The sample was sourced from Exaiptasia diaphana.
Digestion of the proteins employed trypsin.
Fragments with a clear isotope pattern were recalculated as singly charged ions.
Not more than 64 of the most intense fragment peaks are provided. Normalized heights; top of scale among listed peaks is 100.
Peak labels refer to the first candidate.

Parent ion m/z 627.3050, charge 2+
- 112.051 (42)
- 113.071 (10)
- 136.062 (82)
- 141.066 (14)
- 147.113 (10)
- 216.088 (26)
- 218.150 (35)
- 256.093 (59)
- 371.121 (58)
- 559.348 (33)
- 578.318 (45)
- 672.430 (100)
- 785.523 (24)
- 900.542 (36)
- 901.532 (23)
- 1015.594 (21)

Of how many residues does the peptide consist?
11 residues.

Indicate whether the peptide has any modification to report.
Yes, phosphorylation on S1.

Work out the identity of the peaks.
m/z 141.066: b2-H3PO4
m/z 147.113: y1
m/z 218.150: y2
m/z 256.093: b3-H3PO4
m/z 371.121: b4-H3PO4
m/z 559.348: y5
m/z 578.318: parent-H3PO4²⁺
m/z 672.430: y6
m/z 785.523: y7
m/z 900.542: y8

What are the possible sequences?
S(+79.97)ADDLLELVAK
Certainty: 99%

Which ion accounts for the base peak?
At m/z 672.430 the ion is y6, which denotes the last 6 residues (LELVAK), charge 1+.

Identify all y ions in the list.
y1, y2, y5, y6, y7 and y8.

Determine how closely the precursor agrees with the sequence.
Calculated m/z 627.3049 implies an error of +0.2 ppm.